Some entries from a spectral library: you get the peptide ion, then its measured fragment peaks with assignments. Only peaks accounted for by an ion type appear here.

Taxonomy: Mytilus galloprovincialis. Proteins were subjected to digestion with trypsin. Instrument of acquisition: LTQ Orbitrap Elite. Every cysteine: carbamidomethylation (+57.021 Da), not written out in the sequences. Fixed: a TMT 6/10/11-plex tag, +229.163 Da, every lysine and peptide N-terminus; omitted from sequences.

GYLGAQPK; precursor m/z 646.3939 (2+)
473.327 [1.000] [y2]
230.170 [0.911] [tag ion]
620.359 [0.529] [b4]
691.396 [0.520] [b5]
819.456 [0.475] [b6]
422.258 [0.360] [a2]
287.192 [0.302] [b1]
563.339 [0.285] [b3]
791.460 [0.281] [a6]
450.255 [0.272] [b2]
663.403 [0.230] [a5]
729.446 [0.204] [y5]
376.275 [0.182] [y1]
535.343 [0.153] [a3]
136.075 [0.133] [imm Y]
584.359 [0.124] [y3-NH3]
259.196 [0.081] [a1]
101.071 [0.066] [imm Q]
Chance of being right: 99%

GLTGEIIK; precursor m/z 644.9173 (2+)
687.388 [1.000] [b5]
230.170 [0.929] [tag ion]
376.276 [0.545] [y1]
800.472 [0.485] [b6]
659.393 [0.395] [a5]
287.191 [0.394] [b1]
489.359 [0.307] [y2]
372.281 [0.304] [a2]
913.556 [0.259] [b7]
400.276 [0.227] [b2]
772.478 [0.184] [a6]
889.554 [0.177] [y6]
788.504 [0.158] [y5]
501.324 [0.153] [b3]
558.345 [0.140] [b4]
602.443 [0.126] [y3]
259.197 [0.106] [a1]
288.119 [0.102] [TGE internal]
473.330 [0.100] [a3]
731.489 [0.057] [y4]
401.204 [0.056] [LTGE internal]
1002.633 [0.042] [y7]
300.156 [0.031] [GEI internal]
Chance of being right: 99%

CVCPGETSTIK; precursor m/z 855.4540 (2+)
230.170 [1.000] [tag ion]
390.200 [0.546] [b1]
376.276 [0.345] [y1]
362.206 [0.326] [a1]
461.274 [0.326] [a2]
621.306 [0.306] [a3]
649.299 [0.243] [b3]
1061.600 [0.200] [y8]
489.269 [0.194] [b2]
590.407 [0.114] [y3]
385.172 [0.079] [PGET internal]
778.489 [0.075] [y5]
489.359 [0.069] [y2]
Chance of being right: 99%

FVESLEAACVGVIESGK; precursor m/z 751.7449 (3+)
934.508 [1.000] [b6]
692.384 [0.525] [b4]
520.330 [0.501] [y3]
762.461 [0.448] [y5]
230.171 [0.423] [tag ion]
1076.581 [0.387] [b8]
649.370 [0.347] [y4]
1005.546 [0.327] [b7]
805.466 [0.326] [b5]
918.547 [0.290] [y7]
102.055 [0.233] [imm E]
133.043 [0.225] [imm C(cam)]
674.368 [0.219] [b4-H2O]
120.081 [0.209] [imm F]
433.298 [0.189] [y2]
605.350 [0.187] [b3]
476.308 [0.164] [b2]
Chance of being right: 99%

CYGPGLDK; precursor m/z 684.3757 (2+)
230.170 [1.000] [tag ion]
390.201 [0.426] [b1]
362.206 [0.351] [a1]
376.275 [0.325] [y1]
815.482 [0.256] [y6]
610.285 [0.247] [b3]
758.460 [0.247] [y5]
525.268 [0.171] [a2]
978.547 [0.147] [y7]
992.468 [0.142] [b7]
553.264 [0.139] [b2]
491.303 [0.132] [y2]
764.360 [0.105] [b5]
604.386 [0.065] [y3]
661.406 [0.063] [y4]
849.445 [0.056] [a6]
136.076 [0.052] [imm Y]
383.191 [0.049] [PGLD internal]
877.437 [0.042] [b6]
736.362 [0.041] [a5]
212.103 [0.036] [GPG internal]
268.166 [0.025] [PGL internal]
Chance of being right: 99%